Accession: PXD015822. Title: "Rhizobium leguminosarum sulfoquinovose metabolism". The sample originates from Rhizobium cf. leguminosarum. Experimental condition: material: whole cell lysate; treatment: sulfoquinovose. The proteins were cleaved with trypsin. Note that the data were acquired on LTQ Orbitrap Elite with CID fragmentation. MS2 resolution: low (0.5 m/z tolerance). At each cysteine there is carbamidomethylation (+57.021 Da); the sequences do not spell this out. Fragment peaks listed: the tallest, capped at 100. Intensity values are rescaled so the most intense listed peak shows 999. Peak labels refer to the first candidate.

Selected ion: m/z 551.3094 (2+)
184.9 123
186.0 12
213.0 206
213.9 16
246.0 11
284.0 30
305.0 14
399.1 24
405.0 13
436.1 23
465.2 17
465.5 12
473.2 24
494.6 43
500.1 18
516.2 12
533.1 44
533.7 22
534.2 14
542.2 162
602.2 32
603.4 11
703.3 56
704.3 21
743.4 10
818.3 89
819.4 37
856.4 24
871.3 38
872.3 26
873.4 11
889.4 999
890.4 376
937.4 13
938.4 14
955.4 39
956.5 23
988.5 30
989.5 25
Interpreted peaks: 889.4 [y8], 890.4 [y8 isotope], 213.0 [b2], 542.2 [parent-H2O 2+], 184.9 [a2], 818.3 [y7], 703.3 [y6], 494.6 [y9 2+], 955.4 [b9], 871.3 [y8-H2O], 819.4 [y7 isotope], 602.2 [y5], 284.0 [b3], 988.5 [y9], 473.2 [y4], 399.1 [b4], 856.4 [b8], 436.1 [y8-H2O 2+], 956.5 [b9 isotope], 704.3 [y6 isotope], 500.1 [b5], 938.4 [b9-NH3], 937.4 [b9-H2O], 603.4 [y5 isotope], 246.0 [y2]
Leading candidate: IVADTENLVK (0.99)
PTMs: none; Elemental formula: C48H84N12O17; Mass error: -3.2 ppm; Matched intensity: 91%; Observed mass: 1100.604 Da; Order not shown by the fragments: N7-L8